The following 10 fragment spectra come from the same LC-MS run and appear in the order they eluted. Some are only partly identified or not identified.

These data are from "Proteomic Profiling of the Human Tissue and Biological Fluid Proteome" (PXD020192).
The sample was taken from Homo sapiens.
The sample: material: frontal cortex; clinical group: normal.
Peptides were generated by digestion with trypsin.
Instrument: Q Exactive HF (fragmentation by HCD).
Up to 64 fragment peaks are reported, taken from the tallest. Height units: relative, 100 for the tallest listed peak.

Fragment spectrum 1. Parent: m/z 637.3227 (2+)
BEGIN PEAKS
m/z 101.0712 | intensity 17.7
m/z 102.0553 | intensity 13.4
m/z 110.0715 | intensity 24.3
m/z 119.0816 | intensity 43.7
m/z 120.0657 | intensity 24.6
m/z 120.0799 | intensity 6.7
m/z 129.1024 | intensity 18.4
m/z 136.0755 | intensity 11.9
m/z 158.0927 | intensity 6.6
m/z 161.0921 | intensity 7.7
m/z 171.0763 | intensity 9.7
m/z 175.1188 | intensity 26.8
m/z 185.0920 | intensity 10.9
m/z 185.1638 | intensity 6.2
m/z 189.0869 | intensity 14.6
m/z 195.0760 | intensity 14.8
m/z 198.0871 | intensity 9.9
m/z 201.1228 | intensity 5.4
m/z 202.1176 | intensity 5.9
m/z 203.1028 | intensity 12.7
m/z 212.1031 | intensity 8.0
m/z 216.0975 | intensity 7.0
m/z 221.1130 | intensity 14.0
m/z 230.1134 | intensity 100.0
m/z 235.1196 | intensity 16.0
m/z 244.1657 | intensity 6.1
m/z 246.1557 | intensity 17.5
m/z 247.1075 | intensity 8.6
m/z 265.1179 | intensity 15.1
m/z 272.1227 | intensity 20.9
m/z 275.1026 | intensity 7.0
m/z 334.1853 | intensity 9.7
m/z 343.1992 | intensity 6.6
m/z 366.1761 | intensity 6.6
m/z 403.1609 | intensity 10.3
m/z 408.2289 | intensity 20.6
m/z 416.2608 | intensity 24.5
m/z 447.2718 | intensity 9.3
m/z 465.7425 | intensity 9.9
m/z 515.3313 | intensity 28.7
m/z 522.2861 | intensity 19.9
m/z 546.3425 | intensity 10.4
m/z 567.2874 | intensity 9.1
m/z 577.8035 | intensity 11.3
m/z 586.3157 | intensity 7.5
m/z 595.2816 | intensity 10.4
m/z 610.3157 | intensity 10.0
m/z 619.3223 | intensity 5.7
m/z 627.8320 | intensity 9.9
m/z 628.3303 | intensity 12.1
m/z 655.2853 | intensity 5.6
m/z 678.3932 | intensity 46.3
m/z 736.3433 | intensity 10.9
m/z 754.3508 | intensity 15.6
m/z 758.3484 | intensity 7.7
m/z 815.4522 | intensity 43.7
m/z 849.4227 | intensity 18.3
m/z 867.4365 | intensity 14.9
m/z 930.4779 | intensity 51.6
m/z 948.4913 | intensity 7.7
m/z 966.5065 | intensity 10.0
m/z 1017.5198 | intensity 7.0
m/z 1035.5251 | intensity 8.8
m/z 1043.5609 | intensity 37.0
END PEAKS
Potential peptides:
1) EYQPHVIVSTT 0.99
Backbone bonds with an ion: 6 of 10
Protein match: Alpha-adducin (ADD1, P35611)
Protein positions: 549-559
Species: Homo sapiens
Peaks accounted for:
ion	m/z
imm. Q	101.0712
a1	102.0553
imm. H	110.0715
y1	120.0657
imm. Y	136.0755
y2-H2O	203.1028
y2	221.1130
a2	265.1179
b2-H2O	275.1026
PHV internal	334.1853
b3-H2O	403.1609
PHVI internal	447.2718
PHVIV internal	546.3425
b5	655.2853
b6-H2O	736.3433
b6	754.3508
b7-H2O	849.4227
b7	867.4365
b8-H2O	948.4913
b8	966.5065
b9-H2O	1035.5251

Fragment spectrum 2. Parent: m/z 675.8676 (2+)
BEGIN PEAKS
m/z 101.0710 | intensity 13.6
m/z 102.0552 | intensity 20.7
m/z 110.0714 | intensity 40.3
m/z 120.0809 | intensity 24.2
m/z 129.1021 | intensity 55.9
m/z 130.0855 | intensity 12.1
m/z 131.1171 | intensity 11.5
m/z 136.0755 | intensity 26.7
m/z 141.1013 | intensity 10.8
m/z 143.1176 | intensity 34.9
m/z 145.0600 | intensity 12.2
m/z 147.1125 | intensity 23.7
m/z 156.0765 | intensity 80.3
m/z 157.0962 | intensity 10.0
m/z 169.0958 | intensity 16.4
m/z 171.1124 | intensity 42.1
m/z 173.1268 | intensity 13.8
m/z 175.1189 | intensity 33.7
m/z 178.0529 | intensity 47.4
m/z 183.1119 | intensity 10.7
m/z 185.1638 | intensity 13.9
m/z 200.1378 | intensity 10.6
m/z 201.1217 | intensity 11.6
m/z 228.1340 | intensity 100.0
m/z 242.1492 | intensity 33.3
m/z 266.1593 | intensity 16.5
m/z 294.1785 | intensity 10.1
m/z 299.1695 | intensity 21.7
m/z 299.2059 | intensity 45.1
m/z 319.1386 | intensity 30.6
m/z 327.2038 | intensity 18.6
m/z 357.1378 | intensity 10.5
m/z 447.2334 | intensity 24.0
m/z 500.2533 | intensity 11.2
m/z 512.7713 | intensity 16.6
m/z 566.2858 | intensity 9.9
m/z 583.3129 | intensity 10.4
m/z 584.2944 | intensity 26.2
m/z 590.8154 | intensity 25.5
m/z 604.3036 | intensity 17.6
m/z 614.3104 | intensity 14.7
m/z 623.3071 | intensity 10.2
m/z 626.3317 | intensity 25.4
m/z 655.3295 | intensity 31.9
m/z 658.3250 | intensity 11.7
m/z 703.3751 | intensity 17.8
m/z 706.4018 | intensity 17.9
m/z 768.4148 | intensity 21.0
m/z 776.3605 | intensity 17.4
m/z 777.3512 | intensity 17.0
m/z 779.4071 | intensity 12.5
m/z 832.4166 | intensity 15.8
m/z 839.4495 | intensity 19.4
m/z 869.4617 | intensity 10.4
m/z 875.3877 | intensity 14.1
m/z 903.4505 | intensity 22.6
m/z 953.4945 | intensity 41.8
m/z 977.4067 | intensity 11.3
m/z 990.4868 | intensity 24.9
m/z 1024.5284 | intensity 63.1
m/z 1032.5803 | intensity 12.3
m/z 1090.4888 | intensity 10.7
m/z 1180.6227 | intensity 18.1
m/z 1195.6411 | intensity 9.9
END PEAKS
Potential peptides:
1) VAGVANALAHKYH 0.99
Backbone bonds with an ion: 12 of 12
Peaks accounted for:
ion	m/z
imm. H	110.0714
GV-CO internal	129.1021
imm. Y	136.0755
a2	143.1176
y1	156.0765
GV internal	157.0962
b2	171.1124
a3	200.1378
b3	228.1340
HK internal	266.1593
NAL internal	299.1695
a4	299.2059
y2	319.1386
b4	327.2038
y3	447.2334
y9(2+)	512.7713
b7-NH3	566.2858
b7	583.3129
y4	584.2944
y11(2+)	590.8154
y12(2+)	626.3317
y5	655.3295
y6	768.4148
y7	839.4495
y8	953.4945
y9	1024.5284
b11	1032.5803
y11	1180.6227
b12	1195.6411

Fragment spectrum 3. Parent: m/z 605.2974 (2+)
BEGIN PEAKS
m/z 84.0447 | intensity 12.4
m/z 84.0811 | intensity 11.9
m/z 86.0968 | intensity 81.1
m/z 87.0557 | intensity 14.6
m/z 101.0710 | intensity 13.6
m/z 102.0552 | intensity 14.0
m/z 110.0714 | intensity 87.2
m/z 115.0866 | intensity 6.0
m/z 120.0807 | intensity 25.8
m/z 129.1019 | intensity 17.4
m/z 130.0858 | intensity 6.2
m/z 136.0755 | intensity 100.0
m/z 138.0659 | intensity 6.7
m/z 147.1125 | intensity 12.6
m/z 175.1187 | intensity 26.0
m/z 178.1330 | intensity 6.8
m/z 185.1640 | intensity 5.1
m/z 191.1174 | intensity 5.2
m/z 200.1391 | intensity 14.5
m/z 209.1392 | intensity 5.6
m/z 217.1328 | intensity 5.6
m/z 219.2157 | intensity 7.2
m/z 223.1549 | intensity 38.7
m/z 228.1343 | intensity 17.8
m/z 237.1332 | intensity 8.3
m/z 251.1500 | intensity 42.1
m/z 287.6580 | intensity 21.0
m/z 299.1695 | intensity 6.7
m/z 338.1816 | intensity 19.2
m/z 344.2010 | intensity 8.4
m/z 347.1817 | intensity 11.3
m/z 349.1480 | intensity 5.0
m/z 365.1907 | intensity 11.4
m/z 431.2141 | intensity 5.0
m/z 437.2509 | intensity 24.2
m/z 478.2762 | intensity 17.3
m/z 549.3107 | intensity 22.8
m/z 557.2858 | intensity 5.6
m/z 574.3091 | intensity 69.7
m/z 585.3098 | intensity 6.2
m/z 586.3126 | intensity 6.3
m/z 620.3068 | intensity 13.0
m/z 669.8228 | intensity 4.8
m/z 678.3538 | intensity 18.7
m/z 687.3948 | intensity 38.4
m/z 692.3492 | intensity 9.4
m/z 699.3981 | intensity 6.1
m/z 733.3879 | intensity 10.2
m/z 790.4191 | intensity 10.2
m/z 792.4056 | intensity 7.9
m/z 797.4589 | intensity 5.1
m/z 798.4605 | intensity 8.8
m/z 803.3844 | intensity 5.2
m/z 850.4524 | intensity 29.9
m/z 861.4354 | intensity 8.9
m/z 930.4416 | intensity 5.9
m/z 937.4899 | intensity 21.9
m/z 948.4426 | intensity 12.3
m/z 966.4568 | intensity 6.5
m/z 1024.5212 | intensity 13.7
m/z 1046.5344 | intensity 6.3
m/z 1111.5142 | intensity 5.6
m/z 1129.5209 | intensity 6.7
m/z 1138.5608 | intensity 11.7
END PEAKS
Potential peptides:
1) YGQQLTDWAK 0.80
Peaks accounted for:
ion	m/z
imm. Q-NH3	84.0447
imm. K-NH3	84.0811
imm. L/I	86.0968
imm. Q	101.0710
y1-H2O	129.1019
y1-NH3	130.0858
imm. Y	136.0755
y1	147.1125
y2-H2O	200.1391
b3	349.1480
y5	620.3068
y6	733.3879
y7	861.4354
y9	1046.5344

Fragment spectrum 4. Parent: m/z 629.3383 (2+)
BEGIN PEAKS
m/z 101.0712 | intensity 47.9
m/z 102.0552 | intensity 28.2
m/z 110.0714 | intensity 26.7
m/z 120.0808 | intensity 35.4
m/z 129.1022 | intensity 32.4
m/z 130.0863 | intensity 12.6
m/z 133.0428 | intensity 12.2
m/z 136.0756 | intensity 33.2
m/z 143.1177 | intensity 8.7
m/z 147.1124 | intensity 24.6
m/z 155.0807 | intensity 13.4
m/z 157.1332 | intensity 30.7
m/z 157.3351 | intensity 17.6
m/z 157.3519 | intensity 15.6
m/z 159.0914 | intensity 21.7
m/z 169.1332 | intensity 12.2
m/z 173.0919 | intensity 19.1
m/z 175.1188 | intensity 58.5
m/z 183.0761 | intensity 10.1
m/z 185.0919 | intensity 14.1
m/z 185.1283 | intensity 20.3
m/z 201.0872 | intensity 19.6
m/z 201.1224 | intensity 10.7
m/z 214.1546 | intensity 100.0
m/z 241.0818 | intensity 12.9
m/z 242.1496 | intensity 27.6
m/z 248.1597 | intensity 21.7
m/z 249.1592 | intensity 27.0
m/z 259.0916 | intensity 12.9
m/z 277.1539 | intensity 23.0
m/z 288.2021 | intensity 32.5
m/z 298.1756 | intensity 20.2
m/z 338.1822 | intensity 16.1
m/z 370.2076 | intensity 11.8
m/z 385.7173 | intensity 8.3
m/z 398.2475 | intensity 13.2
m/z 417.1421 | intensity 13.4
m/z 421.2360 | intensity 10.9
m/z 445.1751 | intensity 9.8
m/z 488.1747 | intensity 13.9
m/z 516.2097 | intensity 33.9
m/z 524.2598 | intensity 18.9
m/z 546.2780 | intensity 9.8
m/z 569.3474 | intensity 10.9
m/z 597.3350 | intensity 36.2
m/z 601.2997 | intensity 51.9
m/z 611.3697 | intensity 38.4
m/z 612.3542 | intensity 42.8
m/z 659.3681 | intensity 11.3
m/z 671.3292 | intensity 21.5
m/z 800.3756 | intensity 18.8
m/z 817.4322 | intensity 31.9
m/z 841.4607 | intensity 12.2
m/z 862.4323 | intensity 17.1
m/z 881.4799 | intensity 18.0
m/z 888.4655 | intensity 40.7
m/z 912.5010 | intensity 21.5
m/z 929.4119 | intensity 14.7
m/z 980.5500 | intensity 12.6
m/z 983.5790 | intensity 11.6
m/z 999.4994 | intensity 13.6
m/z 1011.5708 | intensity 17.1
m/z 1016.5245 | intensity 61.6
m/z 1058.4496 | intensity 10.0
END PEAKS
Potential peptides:
1) (cam)-ALQASALNAWR 0.65
Peaks accounted for:
ion	m/z
a1	101.0712
imm. W	159.0914
y1	175.1188
a2	214.1546
b2	242.1496
b3	370.2076
y4	546.2780
y5	659.3681
y7	817.4322
y8	888.4655
y9-NH3	999.4994
y9	1016.5245

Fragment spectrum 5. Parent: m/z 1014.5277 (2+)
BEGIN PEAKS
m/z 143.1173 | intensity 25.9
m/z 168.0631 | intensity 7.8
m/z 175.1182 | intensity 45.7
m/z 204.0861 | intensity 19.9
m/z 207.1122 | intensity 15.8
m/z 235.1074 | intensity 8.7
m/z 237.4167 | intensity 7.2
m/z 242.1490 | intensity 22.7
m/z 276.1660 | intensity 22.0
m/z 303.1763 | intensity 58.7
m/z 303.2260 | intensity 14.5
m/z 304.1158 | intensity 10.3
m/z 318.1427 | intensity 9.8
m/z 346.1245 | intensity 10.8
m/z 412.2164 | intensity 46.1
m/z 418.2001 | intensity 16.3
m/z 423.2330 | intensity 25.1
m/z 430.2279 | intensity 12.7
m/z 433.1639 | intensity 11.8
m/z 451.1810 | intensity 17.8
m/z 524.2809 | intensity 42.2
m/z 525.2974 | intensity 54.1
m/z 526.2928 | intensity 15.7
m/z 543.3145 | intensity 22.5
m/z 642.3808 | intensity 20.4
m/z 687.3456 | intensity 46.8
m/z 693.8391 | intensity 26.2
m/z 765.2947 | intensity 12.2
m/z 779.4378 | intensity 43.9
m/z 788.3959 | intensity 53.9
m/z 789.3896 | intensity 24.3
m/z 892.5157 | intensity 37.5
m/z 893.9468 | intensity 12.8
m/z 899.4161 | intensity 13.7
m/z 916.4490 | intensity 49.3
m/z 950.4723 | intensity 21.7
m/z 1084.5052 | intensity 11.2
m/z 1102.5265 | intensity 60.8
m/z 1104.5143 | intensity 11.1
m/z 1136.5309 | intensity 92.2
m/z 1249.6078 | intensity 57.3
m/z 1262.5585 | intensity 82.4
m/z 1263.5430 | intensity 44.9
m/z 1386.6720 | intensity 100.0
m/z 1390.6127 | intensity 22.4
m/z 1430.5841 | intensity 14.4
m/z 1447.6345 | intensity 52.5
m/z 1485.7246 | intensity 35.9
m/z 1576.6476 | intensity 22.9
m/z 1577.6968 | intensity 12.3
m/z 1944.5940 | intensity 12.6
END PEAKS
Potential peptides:
1) (cam)-LASTLVHLGEYQAAVDGAR 0.70
Peaks accounted for:
ion	m/z
a1	143.1173
y1	175.1182
b2	242.1490
y3	303.1763
b4-H2O	412.2164
y4	418.2001
b4	430.2279
b5-H2O	525.2974
b5	543.3145
b6	642.3808
y13(2+)	693.8391
b7	779.4378
b8	892.5157
y17(2+)	893.9468
y9	950.4723
y11	1136.5309
y12	1249.6078
y13	1386.6720
y14	1485.7246

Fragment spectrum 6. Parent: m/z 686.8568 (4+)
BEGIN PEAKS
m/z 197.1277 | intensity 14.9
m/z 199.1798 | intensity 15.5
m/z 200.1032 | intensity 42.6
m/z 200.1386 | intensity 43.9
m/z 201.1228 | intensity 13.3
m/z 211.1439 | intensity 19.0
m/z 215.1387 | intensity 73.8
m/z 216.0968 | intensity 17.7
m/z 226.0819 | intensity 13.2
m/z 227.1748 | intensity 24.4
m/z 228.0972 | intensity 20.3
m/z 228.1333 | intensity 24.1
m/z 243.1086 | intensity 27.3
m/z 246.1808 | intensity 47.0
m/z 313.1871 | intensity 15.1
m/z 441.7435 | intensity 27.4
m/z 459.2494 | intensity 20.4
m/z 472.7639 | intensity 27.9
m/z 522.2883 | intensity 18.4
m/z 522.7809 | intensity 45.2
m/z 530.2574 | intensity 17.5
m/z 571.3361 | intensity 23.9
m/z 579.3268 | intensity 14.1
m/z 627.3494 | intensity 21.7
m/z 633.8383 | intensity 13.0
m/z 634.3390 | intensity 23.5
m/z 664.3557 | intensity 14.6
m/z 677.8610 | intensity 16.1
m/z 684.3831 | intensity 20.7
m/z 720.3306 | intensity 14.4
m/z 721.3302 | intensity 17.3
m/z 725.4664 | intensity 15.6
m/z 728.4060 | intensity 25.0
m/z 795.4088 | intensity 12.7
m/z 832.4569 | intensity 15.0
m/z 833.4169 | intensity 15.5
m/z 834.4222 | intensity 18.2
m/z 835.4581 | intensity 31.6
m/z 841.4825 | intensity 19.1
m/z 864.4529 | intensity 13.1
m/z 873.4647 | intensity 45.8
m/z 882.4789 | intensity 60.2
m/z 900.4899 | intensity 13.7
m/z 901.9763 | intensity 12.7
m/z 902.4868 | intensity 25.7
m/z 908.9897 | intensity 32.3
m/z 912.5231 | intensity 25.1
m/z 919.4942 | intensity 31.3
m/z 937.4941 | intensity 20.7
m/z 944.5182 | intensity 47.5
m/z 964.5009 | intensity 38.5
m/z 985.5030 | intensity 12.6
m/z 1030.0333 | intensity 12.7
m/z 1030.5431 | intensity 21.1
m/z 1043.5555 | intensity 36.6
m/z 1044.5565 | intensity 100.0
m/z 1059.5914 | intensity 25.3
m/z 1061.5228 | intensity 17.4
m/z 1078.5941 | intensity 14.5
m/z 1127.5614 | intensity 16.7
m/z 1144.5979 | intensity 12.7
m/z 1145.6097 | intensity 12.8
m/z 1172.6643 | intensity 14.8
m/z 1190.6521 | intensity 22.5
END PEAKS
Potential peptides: no confident match

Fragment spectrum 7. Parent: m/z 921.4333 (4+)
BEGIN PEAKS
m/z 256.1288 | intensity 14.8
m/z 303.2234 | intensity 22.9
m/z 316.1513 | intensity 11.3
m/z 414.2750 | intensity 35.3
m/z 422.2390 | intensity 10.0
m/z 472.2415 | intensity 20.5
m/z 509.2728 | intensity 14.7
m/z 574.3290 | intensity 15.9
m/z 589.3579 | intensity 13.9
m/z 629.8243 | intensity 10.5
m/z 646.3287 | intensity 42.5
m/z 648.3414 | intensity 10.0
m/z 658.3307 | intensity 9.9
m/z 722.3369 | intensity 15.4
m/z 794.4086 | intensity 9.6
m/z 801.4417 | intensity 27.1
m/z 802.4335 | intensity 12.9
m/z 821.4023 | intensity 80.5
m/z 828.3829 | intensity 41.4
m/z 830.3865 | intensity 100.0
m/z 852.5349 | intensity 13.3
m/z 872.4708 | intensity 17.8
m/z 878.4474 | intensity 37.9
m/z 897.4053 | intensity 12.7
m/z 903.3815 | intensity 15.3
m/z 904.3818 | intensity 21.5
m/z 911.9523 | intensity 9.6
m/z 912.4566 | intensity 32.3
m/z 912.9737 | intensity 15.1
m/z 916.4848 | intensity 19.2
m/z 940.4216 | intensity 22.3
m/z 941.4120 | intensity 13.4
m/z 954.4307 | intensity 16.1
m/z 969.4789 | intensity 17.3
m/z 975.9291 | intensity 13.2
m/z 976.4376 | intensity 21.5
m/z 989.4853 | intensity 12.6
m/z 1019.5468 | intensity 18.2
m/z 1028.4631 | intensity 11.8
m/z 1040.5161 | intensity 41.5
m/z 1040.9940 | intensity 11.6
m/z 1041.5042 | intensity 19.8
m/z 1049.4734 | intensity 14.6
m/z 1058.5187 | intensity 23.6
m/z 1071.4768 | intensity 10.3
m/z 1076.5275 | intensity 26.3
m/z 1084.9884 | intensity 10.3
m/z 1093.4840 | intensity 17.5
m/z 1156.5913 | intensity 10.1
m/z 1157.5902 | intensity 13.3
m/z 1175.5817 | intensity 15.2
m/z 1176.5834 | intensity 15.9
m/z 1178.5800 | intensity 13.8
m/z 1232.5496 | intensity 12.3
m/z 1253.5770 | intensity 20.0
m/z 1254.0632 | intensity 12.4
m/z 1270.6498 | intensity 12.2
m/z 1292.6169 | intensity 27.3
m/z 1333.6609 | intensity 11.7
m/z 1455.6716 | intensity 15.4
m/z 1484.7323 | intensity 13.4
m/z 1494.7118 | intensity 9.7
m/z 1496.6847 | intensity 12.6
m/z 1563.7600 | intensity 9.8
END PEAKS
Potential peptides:
1) KYSDVEVPASVTGYSFASDGDSGTC(cam)SPLRHSFQK selected as M+3 0.90
Backbone bonds with an ion: 10 of 33
Protein match: Alpha-adducin (ADD1, P35611)
Protein positions: 406-439
Species: Homo sapiens
Peaks accounted for:
ion	m/z
PAS internal	256.1288
y3	422.2390
y4	509.2728
b12-H2O(2+)	629.8243
y5	646.3287
b13-H2O(2+)	658.3307
b6	722.3369
y6	802.4335
b7	821.4023
y15-NH3(2+)	830.3865
b9	989.4853
b10-H2O	1058.5187
b10	1076.5275
b11-H2O	1157.5902
b11	1175.5817
b11 13C	1176.5834
b13	1333.6609

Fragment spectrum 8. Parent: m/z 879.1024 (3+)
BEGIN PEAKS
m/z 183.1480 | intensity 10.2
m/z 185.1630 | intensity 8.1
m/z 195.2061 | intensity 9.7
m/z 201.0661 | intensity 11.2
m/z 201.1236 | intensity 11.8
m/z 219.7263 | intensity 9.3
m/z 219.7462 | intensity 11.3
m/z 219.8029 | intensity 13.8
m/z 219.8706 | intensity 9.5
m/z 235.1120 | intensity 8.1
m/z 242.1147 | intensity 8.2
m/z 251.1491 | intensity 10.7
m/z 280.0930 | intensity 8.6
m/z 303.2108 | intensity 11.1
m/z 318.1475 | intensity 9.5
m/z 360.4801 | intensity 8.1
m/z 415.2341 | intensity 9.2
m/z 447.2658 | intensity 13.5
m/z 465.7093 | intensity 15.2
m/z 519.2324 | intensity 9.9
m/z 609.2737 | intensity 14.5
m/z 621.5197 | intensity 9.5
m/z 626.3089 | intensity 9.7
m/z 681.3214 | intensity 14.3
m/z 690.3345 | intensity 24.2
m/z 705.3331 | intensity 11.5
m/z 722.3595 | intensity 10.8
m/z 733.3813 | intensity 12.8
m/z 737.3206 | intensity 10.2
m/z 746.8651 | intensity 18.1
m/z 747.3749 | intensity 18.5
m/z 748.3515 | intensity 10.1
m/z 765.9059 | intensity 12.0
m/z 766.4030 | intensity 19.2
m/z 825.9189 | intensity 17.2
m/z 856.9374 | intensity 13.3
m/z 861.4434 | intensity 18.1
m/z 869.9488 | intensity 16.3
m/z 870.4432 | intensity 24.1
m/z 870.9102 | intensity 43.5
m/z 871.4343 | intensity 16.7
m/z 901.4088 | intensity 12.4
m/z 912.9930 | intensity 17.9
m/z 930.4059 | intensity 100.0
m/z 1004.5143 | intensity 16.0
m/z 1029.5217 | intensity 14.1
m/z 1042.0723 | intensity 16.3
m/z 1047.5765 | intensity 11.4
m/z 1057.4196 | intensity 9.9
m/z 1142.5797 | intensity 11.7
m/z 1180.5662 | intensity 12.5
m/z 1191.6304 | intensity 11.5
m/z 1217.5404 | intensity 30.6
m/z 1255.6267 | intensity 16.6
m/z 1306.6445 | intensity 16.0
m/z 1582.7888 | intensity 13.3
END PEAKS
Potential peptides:
1) HIFC(cam)VHGGEITQLLVPPENC(cam)SAR selected as M+1 0.85
Backbone bonds with an ion: 6 of 22
Protein match: WD repeat-containing protein 7 (WDR7, Q9Y4E6)
Protein positions: 506-528
Species: Homo sapiens
Peaks accounted for:
ion	m/z
b2	251.1491
y8(2+)	465.7093
b9(2+)	519.2324
b11(2+)	626.3089
b12-H2O(2+)	681.3214
b12(2+)	690.3345
b13(2+)	746.8651
y8	930.4059
y10	1142.5797
y11	1255.6267

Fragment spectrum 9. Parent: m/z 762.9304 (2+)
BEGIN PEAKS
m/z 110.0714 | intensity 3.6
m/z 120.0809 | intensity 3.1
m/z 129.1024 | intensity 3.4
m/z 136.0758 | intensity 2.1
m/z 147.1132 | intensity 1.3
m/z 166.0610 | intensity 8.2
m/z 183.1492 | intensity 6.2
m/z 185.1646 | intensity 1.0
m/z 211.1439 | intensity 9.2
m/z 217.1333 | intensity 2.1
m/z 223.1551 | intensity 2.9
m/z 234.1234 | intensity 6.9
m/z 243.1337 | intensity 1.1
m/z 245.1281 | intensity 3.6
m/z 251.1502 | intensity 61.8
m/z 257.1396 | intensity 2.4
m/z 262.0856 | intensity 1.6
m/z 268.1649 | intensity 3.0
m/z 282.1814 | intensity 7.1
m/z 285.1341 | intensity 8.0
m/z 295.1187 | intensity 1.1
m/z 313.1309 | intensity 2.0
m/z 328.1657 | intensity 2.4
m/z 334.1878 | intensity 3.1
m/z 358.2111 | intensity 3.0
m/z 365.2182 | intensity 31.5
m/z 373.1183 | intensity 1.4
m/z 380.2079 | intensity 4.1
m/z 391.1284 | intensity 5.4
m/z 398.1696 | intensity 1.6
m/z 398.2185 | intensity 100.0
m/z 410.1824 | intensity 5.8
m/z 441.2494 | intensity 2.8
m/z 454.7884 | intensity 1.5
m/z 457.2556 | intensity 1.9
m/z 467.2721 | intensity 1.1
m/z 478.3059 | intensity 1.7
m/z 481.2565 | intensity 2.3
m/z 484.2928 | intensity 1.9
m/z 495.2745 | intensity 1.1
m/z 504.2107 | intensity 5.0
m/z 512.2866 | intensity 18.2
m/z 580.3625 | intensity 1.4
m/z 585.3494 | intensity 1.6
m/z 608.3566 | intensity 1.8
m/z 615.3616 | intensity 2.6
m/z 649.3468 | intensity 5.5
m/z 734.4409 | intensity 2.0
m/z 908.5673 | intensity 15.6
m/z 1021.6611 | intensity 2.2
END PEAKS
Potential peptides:
1) C(cam)TELLPLIKPQGR 0.80
Peaks accounted for:
ion	m/z
b2	262.0856
b3-H2O	373.1183
b3	391.1284
y8(2+)	454.7884
y4	457.2556
b4	504.2107
y5	585.3494
y8	908.5673
y9	1021.6611

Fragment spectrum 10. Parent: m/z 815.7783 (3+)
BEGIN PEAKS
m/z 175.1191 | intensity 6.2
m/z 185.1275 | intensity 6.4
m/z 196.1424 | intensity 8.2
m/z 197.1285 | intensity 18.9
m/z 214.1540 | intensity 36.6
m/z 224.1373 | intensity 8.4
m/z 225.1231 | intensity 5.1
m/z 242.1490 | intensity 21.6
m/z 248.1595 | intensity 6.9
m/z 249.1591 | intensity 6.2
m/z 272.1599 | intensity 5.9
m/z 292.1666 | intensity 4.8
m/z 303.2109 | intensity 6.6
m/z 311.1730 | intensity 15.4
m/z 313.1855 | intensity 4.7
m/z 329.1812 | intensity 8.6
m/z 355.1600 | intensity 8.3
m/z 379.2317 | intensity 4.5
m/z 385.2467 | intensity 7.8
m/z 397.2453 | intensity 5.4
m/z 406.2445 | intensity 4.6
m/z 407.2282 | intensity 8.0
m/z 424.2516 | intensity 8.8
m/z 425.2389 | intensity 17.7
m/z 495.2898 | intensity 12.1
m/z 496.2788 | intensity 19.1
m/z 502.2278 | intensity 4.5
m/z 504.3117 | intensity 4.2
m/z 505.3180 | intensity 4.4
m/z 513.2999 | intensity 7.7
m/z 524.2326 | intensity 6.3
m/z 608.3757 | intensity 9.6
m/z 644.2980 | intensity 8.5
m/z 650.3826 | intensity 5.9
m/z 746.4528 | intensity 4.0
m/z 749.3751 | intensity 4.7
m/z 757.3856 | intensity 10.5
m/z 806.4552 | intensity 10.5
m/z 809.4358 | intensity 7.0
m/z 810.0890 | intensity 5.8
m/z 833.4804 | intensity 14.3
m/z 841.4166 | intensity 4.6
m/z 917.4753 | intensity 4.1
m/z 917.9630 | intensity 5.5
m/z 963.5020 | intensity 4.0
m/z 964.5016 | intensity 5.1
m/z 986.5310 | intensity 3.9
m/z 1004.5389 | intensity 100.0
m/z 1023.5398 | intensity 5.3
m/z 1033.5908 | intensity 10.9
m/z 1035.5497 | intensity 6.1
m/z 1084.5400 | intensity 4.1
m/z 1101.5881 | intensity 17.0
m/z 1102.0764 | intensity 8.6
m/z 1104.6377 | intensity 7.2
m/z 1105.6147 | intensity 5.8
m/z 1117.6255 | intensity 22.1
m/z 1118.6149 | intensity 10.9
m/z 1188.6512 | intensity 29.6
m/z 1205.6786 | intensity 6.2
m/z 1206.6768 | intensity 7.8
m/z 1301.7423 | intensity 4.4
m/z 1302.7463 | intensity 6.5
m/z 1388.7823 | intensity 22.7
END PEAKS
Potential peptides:
1) QLGAAERDFIHTASISFLTPLR selected as M+2 0.90
Backbone bonds with an ion: 10 of 21
Protein match: Endophilin-B2 (SH3GLB2, Q9NR46)
Protein positions: 124-145
Species: Homo sapiens
Peaks accounted for:
ion	m/z
y1	175.1191
a2	214.1540
b2-H2O	224.1373
b2-NH3	225.1231
b2	242.1490
ASI internal	272.1599
LGAA internal	313.1855
y6	746.4528
b14(2+)	749.3751
precursor-NH3(3+)	809.4358
y7	833.4804
b8	841.4166
y9	1033.5908
b10-NH3	1084.5400
b10	1101.5881
y10	1104.6377
y11-NH3	1188.6512
y11	1205.6786
y11 13C	1206.6768